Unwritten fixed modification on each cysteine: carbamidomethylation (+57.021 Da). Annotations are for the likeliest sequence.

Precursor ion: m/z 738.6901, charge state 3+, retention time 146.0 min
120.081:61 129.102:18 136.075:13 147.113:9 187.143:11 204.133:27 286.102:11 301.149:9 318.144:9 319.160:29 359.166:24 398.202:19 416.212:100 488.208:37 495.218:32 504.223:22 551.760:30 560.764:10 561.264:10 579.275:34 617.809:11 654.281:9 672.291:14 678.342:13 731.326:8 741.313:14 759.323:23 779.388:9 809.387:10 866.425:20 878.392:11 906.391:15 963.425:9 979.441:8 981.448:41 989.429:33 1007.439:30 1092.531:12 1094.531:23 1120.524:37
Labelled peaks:
147.113	y1+
204.133	y2+
319.160	y3+
416.212	y4+
579.275	y5+
678.342	y6+
779.388	y7+
866.425	y8+
981.448	y9+
1094.531	y10+
359.166	b3+
488.208	b4+
672.291	b6+
759.323	b7+
906.391	b8+
1007.439	b9+
504.223	b9++
1120.524	b10+
560.764	b10++
129.102	y1-H2O+
301.149	y3-H2O+
398.202	y4-H2O+
561.264	y5-H2O+
654.281	b6-H2O+
741.313	b7-H2O+
989.429	b9-H2O+
495.218	b9-H2O++
551.760	b10-H2O++
809.387	b15-H2O++
731.326	a7+
878.392	a8+
979.441	a9+
1092.531	a10+
120.081	imm. F
136.075	imm. Y
Assignment: RSDEPSSFTLIDSTVYPDGK, probability 0.99
Calculated mass: 2213.0488 Da
Share of listed intensity explained: 94%
Bond coverage: 16 of 19
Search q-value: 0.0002
Species: Brugia malayi
Order not fixed by the main ion series: R1-D3, P5-S6

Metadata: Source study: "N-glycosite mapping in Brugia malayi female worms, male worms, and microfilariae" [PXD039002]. The sample derives from Brugia malayi. The sample: material: whole worms; time: adult male; treatment: PNGase F deglycosylation in 18O water; extract: total tryptic peptides (no enrichment). Digestion: trypsin. The instrument used was Q Exactive.